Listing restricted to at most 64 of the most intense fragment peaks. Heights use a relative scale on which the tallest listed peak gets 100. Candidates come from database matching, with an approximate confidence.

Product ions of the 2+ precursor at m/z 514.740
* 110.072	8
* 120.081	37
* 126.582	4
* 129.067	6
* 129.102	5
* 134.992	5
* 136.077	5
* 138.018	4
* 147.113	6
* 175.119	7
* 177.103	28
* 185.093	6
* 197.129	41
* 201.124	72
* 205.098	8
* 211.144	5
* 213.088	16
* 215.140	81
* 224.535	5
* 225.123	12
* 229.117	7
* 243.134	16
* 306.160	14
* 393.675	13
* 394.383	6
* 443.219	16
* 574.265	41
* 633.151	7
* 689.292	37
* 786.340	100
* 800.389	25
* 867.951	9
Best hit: ELPDMHMR (confidence 0.90)
Calculated monoisotopic mass: 1027.4579 Da; Matched intensity: 57%; Backbone bonds with an ion: 6 of 7; Protein match: Polyhomeotic-like protein 2 (PHC2, Q8IXK0); Protein's organism: Homo sapiens; Stretches of unproven order: E1-L2
Fragment matches: y(6) 786.340 | a(2) 215.140 | y(4) 574.265 | y(5) 689.292 | b(2) 243.134 | y(3) 443.219 | PD internal 213.088 | y(2) 306.160 | y(6)++ 393.675 | b(2)-H2O 225.123 | immonium H 110.072 | y(1) 175.119 | PD-CO internal 185.093 | LP internal 211.144

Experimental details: The sample derives from Homo sapiens. Frag. method: HCD.